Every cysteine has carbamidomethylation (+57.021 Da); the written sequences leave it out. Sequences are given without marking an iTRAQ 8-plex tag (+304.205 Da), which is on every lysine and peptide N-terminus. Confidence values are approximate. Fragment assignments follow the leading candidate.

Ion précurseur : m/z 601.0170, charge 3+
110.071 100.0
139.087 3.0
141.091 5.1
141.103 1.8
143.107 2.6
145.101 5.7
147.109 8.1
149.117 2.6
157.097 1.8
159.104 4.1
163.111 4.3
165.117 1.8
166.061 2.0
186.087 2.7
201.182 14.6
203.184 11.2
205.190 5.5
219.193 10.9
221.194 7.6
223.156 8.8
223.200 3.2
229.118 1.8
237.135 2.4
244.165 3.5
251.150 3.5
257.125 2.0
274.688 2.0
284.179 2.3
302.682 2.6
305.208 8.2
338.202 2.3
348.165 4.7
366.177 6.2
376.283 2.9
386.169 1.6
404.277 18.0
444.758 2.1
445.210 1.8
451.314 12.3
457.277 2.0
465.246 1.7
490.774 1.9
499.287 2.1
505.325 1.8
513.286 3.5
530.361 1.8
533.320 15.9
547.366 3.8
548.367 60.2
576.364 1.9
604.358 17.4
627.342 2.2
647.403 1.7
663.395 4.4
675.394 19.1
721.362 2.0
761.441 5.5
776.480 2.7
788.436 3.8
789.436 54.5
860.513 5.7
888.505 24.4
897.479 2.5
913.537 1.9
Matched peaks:
110.071 immonium H
186.087 int(AN)
223.156 int(HI-CO)
229.118 int(ID)
237.135 int(VH)
251.150 int(HI)
257.125 int(AAN)
274.688 y2 2+
305.208 intact tag
366.177 int(HID)
376.283 a1
404.277 b1
451.314 y1
457.277 y5 2+
465.246 int(VHID)
505.325 a2
513.286 b7 2+
530.361 y2-H2O
533.320 b2
548.367 y2
576.364 a3
604.358 b3
627.342 b9 2+
647.403 a4
663.395 y3
675.394 b4
761.441 a5
776.480 y4
789.436 b5
860.513 a6
888.505 b6
913.537 y5
Peptide call: VEAANVHIDPK
Confidence in the match: 99%
Competing matches: n/a
Molecular formula: C66[13C]14H133N21[15N]2O23; Matched intensity: 75%; Cleavages seen: 10 of 10; Stretches of unproven order: none

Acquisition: The sample originates from Capra hircus. Conditions of this sample: strain: Anhui white goat; material: ovary; itraq mix: prepubertal and pubertal ovaries. Proteins were subjected to digestion with trypsin. Recorded on Q Exactive HF.